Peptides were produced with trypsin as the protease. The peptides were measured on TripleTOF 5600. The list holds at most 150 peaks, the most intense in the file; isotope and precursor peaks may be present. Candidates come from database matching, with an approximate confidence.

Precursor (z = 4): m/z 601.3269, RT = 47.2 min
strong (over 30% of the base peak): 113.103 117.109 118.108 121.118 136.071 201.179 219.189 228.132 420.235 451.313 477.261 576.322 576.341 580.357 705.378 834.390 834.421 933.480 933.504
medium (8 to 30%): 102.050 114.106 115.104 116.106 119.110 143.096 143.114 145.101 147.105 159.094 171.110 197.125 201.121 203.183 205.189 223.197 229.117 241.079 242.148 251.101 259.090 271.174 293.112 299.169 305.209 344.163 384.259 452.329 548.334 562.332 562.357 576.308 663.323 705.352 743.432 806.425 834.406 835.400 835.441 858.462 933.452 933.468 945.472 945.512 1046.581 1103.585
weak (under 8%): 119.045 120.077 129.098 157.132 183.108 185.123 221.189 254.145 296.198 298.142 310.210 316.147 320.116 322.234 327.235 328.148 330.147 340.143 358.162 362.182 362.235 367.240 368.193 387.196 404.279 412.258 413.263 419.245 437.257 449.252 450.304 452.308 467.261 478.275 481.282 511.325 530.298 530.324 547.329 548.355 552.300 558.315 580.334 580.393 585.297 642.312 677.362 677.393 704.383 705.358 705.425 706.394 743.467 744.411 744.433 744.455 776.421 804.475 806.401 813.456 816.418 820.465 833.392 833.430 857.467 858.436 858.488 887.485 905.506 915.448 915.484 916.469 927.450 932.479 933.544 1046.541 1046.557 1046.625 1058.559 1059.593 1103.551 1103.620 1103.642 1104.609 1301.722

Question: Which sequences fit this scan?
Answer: (itraq8)-N(deam)GVEEVLGLGALSDYEK(itraq8), 99%

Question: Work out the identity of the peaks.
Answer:
- y1 +K(itraq8), 451.313
- y2 +E, 580.357
- y3 +Y, 743.432
- y4 +D, 858.462
- y5 +S, 945.472
- y6 +L, 1058.559
- b1 +(itraq8)-N(deam), 420.235
- b2 +G, 477.261
- b3 +V, 576.322
- b4 +E, 705.378
- b5 +E, 834.421
- b6 +V, 933.480
- b7 +L, 1046.557
- b8 +G, 1103.585
- y2-H2O, 562.357
- y8-NH3^2, 585.297
- y12-NH3^2, 776.421
- b3-H2O, 558.315
- b5-H2O, 816.418
- b6-H2O, 915.484
- b6-NH3, 916.469
- a3, 548.334
- internal-GLG, 228.132
- internal-LGA, 242.148
- internal-GLGA, 299.169
- internal-LSD, 316.147
- internal-VEE, 358.162
- intact tag, 305.209
- reporter, 113.103
- reporter, 114.106
- reporter, 115.104
- reporter, 116.106
- reporter, 117.109
- reporter, 118.108
- reporter, 119.110
- reporter, 121.118
- y3+i, 744.433

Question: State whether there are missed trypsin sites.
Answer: There are none.

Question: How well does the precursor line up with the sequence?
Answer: The theoretical m/z is 601.3282, which gives an error of -2.2 ppm.

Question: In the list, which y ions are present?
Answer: y1, y2, y3, y4, y5 and y6.